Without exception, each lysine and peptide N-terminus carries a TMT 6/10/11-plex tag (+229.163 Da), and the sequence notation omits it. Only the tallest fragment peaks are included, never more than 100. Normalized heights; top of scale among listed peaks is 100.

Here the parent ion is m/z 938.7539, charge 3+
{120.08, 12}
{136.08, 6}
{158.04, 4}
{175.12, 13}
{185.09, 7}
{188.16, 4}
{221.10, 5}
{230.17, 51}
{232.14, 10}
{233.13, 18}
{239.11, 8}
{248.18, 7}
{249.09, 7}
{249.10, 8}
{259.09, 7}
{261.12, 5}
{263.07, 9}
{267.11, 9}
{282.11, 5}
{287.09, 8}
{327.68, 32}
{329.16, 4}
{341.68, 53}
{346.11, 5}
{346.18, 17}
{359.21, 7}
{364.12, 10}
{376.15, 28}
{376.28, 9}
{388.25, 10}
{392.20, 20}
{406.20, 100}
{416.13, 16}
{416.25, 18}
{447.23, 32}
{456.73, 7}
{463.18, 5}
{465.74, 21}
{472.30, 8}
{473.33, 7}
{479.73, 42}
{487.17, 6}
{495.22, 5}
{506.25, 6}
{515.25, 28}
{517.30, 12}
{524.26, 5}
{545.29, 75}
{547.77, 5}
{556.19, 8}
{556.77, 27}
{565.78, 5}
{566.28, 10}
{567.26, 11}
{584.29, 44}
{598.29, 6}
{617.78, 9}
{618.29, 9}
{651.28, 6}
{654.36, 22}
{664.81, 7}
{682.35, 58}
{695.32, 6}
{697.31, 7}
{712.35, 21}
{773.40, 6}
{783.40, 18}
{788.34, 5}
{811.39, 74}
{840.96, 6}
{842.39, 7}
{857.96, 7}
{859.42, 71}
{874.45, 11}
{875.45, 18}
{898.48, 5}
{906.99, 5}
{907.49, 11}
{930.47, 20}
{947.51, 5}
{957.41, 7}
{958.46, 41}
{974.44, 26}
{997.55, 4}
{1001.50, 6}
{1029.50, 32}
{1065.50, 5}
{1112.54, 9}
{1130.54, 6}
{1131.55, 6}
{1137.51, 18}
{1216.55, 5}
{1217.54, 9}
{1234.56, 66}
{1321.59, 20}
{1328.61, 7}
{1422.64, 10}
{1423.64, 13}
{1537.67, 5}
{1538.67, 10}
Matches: {"WEHEFATM[Oxidation]DTSPYDFQHTNGR": "99%"}
Mods: oxidation on M8 | Formula: C121[13C]4H173N32[15N]O40S | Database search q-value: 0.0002 | Source protein: Serpin, putative (nec, Q9U5W7) | Location: 270-290 | Measured neutral mass: 2813.240 Da
Explained peaks:
* 120.08 = imm. F
* 136.08 = imm. Y
* 175.12 = y1
* 185.09 = int(SP)
* 221.10 = int(HT-H2O)
* 230.17 = intact tag
* 232.14 = y2
* 233.13 = int(PY-CO)
* 239.11 = int(HT)
* 249.09 = int(TM[Oxidation])
* 249.10 = int(EH-H2O)
* 261.12 = int(PY)
* 263.07 = int(M[Oxidation]D)
* 267.11 = int(EH)
* 329.16 = y3-NH3
* 341.68 = b3²⁺
* 346.11 = int(TM[Oxidation]D-H2O)
* 346.18 = y3
* 364.12 = int(TM[Oxidation]D)
* 376.15 = int(PYD)
* 388.25 = a1
* 406.20 = b4²⁺
* 416.25 = b1
* 447.23 = y4
* 463.18 = int(SPYD)
* 479.73 = b5²⁺
* 506.25 = b6-H2O²⁺
* 515.25 = b6²⁺
* 517.30 = a2
* 545.29 = b2
* 556.77 = b7-H2O²⁺
* 565.78 = b7²⁺
* 566.28 = y5-H2O
* 567.26 = y5-NH3
* 584.29 = y5
* 617.78 = y10²⁺
* 618.29 = y10²⁺ 13C
* 651.28 = int(PYDFQ)
* 654.36 = a3
* 682.35 = b3
* 695.32 = y6-NH3
* 712.35 = y6
* 783.40 = a4
* 788.34 = int(PYDFQH)
* 811.39 = b4
* 842.39 = y7-NH3
* 859.42 = y7
* 930.47 = a5
* 957.41 = y8-NH3
* 958.46 = b5
* 974.44 = y8
* 1001.50 = a6
* 1029.50 = b6
* 1112.54 = b7-H2O
* 1130.54 = b7
* 1131.55 = b7 13C
* 1137.51 = y9
* 1216.55 = y10-H2O
* 1217.54 = y10-NH3
* 1234.56 = y10
* 1321.59 = y11
* 1328.61 = b9-CH4SO
* 1422.64 = y12
* 1423.64 = y12 13C
* 1537.67 = y13
* 1538.67 = y13 13C

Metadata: The sample originates from Drosophila melanogaster. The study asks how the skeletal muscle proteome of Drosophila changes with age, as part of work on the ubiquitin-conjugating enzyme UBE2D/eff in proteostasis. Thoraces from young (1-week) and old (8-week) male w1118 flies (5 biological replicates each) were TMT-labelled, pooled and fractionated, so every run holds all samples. Experimental condition: run type: fraction series; strain: w1118; material: thorax (skeletal muscle), male; mixed conditions: age 1 week and 8 weeks; fraction: 9. The proteins had been digested by trypsin. Instrument: Orbitrap Fusion, HCD.